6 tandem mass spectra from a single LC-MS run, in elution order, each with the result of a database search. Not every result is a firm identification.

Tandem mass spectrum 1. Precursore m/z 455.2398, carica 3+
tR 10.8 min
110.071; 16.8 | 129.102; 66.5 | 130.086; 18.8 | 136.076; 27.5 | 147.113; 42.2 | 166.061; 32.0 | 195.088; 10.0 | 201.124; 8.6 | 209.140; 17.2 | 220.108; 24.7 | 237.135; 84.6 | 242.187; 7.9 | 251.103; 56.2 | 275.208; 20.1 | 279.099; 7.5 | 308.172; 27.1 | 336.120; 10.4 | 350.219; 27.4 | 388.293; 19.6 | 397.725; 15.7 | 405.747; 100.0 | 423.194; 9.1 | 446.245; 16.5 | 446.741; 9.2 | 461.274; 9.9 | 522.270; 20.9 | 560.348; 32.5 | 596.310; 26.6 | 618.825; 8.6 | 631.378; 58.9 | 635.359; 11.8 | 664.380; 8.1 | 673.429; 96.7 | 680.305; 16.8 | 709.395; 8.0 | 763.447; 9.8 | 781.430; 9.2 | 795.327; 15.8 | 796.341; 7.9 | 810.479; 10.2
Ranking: unidentified
Seems to contain ions of: VHLGDLKK (2+, m/z 455.28): 147.113 y1; 237.135 b2; 275.208 y2; 350.219 b3; 388.293 y3; 522.270 b5; 763.447 b7; 810.479 y7

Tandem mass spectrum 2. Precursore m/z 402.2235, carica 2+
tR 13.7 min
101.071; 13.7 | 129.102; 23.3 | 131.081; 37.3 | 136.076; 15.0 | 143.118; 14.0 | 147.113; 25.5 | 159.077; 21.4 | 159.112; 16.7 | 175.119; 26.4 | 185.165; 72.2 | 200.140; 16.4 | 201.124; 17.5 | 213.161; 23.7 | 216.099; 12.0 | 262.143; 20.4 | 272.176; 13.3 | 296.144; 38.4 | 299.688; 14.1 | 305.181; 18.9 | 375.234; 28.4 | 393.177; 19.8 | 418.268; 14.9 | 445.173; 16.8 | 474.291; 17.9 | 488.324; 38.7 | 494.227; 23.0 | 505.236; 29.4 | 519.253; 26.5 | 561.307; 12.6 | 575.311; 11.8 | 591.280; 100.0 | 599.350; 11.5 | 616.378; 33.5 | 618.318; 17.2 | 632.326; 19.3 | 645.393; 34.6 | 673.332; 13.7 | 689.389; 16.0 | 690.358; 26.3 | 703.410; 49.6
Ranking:
1) IVPTMDK - 90%
Molecular formula: C35H62N8O11S | Precursor error: +8.2 ppm | Backbone bonds with an ion: 6 of 6 | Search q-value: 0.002 | Source protein: Dihydrolipoyl dehydrogenase (Celly_3023, F0RCV8) | Residues: 230-236 | Protein's organism: Cellulophaga lytica
Identified fragments: 129.102 y1-18; 147.113 y1; 185.165 a2; 213.161 b2; 262.143 y2; 296.144 y5^2+; 393.177 y3; 445.173 internal-PTMD; 494.227 y4; 591.280 y5; 673.332 y6-17; 690.358 y6

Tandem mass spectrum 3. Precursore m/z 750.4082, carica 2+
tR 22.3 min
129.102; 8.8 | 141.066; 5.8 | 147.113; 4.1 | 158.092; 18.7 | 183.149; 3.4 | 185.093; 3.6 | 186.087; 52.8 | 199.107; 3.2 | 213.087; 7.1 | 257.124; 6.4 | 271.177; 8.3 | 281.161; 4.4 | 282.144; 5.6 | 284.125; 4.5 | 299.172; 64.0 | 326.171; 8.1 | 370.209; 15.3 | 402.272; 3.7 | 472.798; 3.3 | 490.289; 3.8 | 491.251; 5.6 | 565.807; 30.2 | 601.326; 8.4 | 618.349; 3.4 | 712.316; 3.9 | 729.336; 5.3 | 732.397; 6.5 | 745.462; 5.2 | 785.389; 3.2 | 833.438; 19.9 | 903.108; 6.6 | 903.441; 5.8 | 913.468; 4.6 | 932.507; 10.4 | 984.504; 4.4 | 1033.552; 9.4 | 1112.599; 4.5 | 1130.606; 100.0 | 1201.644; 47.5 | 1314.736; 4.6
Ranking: no peptide assigned

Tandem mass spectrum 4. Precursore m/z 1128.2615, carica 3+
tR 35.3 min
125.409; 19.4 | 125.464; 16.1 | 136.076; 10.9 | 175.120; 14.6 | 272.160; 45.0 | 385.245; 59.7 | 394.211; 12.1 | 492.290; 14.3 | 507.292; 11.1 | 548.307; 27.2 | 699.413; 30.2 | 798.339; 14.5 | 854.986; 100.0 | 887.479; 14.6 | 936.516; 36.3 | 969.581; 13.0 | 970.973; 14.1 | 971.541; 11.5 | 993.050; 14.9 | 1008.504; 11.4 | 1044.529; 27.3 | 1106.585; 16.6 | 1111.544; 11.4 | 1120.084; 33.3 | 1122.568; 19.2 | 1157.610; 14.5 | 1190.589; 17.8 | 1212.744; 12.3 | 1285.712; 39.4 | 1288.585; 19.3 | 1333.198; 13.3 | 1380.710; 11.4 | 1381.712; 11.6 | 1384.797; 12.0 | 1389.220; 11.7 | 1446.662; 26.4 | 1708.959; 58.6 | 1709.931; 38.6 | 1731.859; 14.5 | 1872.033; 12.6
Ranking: no confident match

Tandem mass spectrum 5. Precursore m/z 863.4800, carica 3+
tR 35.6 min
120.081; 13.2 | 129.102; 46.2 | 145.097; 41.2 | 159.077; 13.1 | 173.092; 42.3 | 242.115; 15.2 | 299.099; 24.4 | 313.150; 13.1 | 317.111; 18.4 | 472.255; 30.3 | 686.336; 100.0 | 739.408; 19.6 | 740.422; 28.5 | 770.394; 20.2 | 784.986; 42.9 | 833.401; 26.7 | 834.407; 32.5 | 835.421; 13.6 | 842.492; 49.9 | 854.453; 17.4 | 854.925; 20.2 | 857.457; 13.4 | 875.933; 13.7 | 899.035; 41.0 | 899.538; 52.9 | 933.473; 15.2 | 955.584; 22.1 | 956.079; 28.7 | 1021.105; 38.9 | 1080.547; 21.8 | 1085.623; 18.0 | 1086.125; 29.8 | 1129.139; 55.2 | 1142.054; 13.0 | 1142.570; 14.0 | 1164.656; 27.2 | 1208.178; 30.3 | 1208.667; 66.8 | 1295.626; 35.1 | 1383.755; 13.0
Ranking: unassigned

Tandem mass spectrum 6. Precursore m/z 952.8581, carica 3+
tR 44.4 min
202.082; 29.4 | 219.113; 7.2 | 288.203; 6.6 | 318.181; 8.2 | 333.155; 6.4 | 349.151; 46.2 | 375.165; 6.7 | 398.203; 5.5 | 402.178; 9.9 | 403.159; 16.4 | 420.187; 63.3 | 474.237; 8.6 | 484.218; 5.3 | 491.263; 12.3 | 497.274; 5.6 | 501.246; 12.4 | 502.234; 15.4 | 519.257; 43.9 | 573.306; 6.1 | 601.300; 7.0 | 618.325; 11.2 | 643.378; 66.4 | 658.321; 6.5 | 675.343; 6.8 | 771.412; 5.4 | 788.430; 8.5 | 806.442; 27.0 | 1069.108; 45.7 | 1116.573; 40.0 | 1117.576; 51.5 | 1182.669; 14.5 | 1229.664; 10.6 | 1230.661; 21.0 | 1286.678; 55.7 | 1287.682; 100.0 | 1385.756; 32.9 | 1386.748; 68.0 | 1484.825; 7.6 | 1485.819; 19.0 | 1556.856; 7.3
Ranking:
1) EYSIGGIPIVDEEGKLIGIVTNRDLR - 60%
2) something else - 40%
Identified fragments: 288.203 y2; 1069.108 y19^2+; 1182.669 y22^2+

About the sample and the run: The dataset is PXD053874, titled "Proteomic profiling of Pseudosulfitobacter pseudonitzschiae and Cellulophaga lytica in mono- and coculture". Species listed for the study: Cellulophaga lytica and Pseudosulfitobacter pseudonitzschiae. Sample conditions: material: cells from agar colonies; medium: RMAR agar (1.2% agar). Digestion of the proteins employed trypsin. Peptides were fragmented with HCD and the spectra were recorded on Orbitrap Exploris 480.